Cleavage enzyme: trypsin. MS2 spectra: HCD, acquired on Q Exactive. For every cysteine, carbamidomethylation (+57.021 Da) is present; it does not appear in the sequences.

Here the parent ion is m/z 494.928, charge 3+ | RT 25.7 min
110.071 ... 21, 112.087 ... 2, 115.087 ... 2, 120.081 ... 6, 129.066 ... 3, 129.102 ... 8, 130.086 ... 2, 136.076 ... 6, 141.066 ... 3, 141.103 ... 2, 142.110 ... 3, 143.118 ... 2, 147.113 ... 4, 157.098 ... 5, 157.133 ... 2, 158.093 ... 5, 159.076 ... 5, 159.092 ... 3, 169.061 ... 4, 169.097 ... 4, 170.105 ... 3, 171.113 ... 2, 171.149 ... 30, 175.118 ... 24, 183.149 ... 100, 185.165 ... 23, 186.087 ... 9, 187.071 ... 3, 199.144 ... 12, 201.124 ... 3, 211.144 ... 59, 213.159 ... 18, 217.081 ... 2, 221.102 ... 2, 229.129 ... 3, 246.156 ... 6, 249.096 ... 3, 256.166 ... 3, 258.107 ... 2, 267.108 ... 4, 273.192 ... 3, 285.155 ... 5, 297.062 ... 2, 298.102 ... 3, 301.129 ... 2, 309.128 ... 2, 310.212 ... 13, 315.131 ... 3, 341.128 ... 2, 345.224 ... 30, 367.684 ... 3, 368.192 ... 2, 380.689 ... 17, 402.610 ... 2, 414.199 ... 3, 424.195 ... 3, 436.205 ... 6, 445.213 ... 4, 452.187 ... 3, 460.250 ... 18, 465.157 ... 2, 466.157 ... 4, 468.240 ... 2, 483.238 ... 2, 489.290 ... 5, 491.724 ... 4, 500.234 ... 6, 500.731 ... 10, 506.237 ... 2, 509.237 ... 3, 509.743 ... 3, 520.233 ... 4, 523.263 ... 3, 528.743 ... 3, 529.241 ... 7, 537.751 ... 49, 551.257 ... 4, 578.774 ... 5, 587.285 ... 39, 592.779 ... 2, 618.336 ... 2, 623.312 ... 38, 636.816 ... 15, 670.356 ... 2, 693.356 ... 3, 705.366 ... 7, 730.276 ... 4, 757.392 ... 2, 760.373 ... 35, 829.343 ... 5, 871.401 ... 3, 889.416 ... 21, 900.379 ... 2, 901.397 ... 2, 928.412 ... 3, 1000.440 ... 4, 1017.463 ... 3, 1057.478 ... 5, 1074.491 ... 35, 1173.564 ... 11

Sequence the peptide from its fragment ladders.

The 3+ precursor ion, m/z 494.928, has neutral mass 1481.762 Da.

y series, reading in from the C-terminus, initial value water plus a proton (19.018):
y1 175.118: +156.100 = R
y2 246.156: +71.038 = A
y3 345.224: +99.068 = V
y4 460.250: +115.026 = D
y5 623.312: +163.062 = Y
y6 760.373: +137.061 = H
y7 889.416: +129.043 = E
y8 1017.463: +128.047 = Q
y9 1074.491: +57.028 = G
y10 1173.564: +99.073 = V
Mass difference, last y ion to MH+: 309.21 = a stretch that the mass alone does not identify

For the b series, read from the N-terminus and start from a proton (1.007):
b2 211.144: +210.137 = maybe L/I + P; order not shown
b3 310.212: +99.068 = V

Together the steps give [gap 210.137]VVGQEHYDVAR, with each open stretch written as its mass.

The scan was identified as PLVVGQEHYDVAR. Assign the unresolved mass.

210.137: PL, 210.137 by calculation
Peptide mass: 1481.763 Da (calculated).

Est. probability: 0.99
Interpreted peaks:
175.118  y1
246.156  y2
345.224  y3
460.250  y4
623.312  y5
760.373  y6
380.689  y6^2+
889.416  y7
445.213  y7^2+
1017.463  y8
509.237  y8^2+
1074.491  y9
537.751  y9^2+
1173.564  y10
587.285  y10^2+
636.816  y11^2+
693.356  y12^2+
211.144  b2
310.212  b3
158.093  y1-NH3
229.129  y2-NH3
871.401  y7-H2O
436.205  y7-H2O^2+
1000.440  y8-NH3
500.234  y8-H2O^2+
500.731  y8-NH3^2+
1057.478  y9-NH3
528.743  y9-H2O^2+
529.241  y9-NH3^2+
578.774  y10-NH3^2+
183.149  a2
129.102  int VG-CO
143.118  int VA-CO
157.098  int VG
171.113  int VA
171.149  int VV-CO
185.165  int LV-CO
186.087  int GQ
199.144  int VV
213.159  int LV
249.096  int EH-H2O
256.166  int VVG
258.107  int QE
267.108  int EH
285.155  int VGQ
301.129  int HY
315.131  int GQE
414.199  int VGQE
452.187  int GQEH
110.071  imm(H)
112.087  imm(R-NH3)
136.076  imm(Y)
509.743  y8^2+ isotope